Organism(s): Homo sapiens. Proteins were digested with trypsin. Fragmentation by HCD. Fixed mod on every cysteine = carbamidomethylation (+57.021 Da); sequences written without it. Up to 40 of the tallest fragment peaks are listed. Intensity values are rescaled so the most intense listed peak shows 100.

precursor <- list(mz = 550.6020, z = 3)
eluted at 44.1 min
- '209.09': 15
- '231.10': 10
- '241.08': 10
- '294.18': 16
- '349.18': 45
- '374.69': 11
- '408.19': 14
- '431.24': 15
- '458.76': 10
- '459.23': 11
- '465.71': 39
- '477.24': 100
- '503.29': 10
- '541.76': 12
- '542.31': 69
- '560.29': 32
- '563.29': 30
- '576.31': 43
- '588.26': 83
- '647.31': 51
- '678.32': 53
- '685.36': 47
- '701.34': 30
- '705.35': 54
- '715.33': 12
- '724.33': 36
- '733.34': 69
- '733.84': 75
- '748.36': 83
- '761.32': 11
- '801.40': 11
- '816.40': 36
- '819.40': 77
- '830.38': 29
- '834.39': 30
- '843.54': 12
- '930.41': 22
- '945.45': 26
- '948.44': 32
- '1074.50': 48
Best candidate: ALSRQEMQ[Deamidated]EVQSSR (confidence 99%)
Mods: deamidation on Q8; Theoretical neutral mass: 1648.7839 Da; Mass error: +0.2 ppm; Bonds covered: 7 of 13; From protein: Heterogeneous nuclear ribonucleoproteins A2/B1 (HNRNPA2B1, P22626); Residues: 187-200; Species: Homo sapiens; Residues whose order the peaks leave open: A1-L2, S3-E6, S12-R14
Fragment annotation: 349.18 y3, 477.24 y4, 576.31 y5, 705.35 y6, 834.39 y7, 733.34 y12²⁺, 685.36 b6, 816.40 b7, 945.45 b8, 1074.50 b9, 459.23 y4-H2O, 724.33 y12-H2O²⁺, 733.84 y12²⁺ 13C